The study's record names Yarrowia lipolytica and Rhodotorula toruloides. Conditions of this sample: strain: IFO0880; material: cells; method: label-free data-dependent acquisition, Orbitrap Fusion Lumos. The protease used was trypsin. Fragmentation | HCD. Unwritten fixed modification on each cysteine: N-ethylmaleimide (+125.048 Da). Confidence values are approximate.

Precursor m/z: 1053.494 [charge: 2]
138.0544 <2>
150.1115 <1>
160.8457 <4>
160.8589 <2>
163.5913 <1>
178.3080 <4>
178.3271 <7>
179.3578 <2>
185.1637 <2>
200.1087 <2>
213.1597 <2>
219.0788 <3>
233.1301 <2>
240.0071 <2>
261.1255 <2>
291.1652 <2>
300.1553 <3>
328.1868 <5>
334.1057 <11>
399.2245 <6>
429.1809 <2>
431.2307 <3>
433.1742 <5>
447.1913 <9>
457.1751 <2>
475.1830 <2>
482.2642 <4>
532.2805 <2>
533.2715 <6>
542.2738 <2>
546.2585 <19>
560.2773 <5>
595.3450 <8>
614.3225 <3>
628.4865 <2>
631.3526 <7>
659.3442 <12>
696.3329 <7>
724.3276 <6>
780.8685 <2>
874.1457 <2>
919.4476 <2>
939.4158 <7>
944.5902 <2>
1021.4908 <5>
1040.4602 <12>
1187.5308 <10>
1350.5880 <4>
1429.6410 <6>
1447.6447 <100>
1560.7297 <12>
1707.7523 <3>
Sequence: VLDAM[Oxidation]LPYFTNEYGNAGSK (prob. 99%)
Elemental formula: C94H140N22O31S; Calculated monoisotopic mass: 2104.9776 Da; Observed mass: 2104.973 Da
Interpreted peaks:
a2 185.16
b2 213.16
int(AM[Oxidation]) 219.08
int(M[Oxidation]L-CO) 233.13
int(M[Oxidation]L) 261.13
y3 291.17
int(LDA) 300.16
b3 328.19
int(DAM[Oxidation]) 334.11
b4 399.22
int(LDAM[Oxidation]) 447.19
y6 533.27
b5 546.26
b6-CH4SO 595.35
b6 659.34
y7 696.33
y13^2 724.33
y14^2 780.87
b8 919.45
y9 939.42
parent-CH4SO^2 1021.49
y10 1040.46
y11 1187.53
y12 1350.59
y13-H2O 1429.64
y13 1447.64
y14 1560.73
y15 1707.75